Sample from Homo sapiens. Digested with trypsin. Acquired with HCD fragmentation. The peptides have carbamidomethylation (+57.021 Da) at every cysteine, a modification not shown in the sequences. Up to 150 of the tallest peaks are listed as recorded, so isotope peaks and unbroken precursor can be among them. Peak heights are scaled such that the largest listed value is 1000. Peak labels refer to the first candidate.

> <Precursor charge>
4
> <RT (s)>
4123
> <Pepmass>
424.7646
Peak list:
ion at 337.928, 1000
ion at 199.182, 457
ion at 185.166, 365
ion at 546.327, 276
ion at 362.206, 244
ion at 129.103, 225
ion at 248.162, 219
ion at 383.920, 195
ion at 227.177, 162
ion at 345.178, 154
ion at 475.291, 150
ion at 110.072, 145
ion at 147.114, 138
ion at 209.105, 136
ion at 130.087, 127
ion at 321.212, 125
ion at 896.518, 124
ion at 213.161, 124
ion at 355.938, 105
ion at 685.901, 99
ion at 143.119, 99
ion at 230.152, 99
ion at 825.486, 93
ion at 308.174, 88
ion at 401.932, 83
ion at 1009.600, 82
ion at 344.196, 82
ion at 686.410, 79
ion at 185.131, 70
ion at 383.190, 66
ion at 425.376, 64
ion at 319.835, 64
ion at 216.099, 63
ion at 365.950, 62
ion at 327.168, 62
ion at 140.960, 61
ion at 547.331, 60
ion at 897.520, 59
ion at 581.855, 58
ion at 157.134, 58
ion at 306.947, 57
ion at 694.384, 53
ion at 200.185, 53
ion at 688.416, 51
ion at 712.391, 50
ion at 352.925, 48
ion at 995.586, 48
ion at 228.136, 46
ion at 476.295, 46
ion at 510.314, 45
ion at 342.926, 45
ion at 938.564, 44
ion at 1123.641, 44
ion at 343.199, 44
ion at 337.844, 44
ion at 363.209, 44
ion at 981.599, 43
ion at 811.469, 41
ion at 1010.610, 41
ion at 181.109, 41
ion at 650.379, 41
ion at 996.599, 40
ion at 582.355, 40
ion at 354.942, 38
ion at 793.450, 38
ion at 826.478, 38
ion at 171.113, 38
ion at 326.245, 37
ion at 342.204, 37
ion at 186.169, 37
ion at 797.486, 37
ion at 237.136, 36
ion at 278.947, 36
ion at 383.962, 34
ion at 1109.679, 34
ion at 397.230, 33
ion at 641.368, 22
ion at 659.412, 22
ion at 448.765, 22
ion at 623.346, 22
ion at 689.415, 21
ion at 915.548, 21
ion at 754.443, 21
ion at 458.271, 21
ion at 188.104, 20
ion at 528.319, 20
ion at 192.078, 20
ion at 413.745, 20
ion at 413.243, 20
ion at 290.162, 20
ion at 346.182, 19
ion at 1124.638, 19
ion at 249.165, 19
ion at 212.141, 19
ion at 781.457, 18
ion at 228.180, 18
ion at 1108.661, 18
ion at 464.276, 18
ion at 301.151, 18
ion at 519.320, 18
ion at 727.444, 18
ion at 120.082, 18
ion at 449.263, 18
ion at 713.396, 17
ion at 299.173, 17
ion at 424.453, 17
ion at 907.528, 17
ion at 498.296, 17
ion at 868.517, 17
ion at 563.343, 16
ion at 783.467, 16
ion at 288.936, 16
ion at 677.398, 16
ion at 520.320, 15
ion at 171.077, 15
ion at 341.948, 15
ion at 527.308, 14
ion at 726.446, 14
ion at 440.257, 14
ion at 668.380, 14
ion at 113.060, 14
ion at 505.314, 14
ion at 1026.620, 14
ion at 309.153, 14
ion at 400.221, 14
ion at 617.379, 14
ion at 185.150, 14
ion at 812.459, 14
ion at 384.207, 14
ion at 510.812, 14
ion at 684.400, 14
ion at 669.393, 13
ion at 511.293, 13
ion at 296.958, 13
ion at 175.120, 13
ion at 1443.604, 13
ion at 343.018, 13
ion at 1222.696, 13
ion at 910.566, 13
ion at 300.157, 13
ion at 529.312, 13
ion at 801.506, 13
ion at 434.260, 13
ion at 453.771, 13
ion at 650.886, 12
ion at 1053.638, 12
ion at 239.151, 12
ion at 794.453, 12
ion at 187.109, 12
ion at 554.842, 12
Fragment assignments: 199.182 a2, 546.327 y5, 362.206 y3, 129.103 y1-H2O, 248.162 y2, 227.177 b2, 345.178 y3-NH3, 475.291 y4, 110.072 imm H, 147.114 y1, 130.087 y1-NH3, 685.901 y12^2+, 230.152 y2-H2O, 308.174 int. VAH, 344.196 y3-H2O, 547.331 y5 isotope, 581.855 y10^2+, 200.185 a2 isotope, 476.295 y4 isotope, 510.314 b9-H2O^2+, 363.209 y3 isotope, 650.379 y11^2+, 582.355 y10^2+ isotope, 326.245 b3, 659.412 y6, 528.319 y14^3+, 346.182 y3-NH3 isotope, 249.165 y2 isotope, 228.180 b2 isotope, 464.276 int. AHVR, 519.320 b9^2+, 120.082 imm F, 299.173 int. AIN, 907.528 y8, 783.467 y14-NH3^2+, 400.221 int. AINT, 510.812 b9-H2O^2+ isotope, 650.886 y11^2+ isotope
Likeliest peptide: LLVAHVRFTIAINTK, 0.99
Modifications: none
Molecular formula: C79H134N22O19
Precursor mass error: +5.7 ppm
Matched intensity: 38%
Backbone bonds with an ion: 12 of 14
Protein match: Polyunsaturated fatty acid 5-lipoxygenase (ALOX5, P09917)
Position in protein: 396-410
Residues the ladder does not order: V6-R7, F8-T9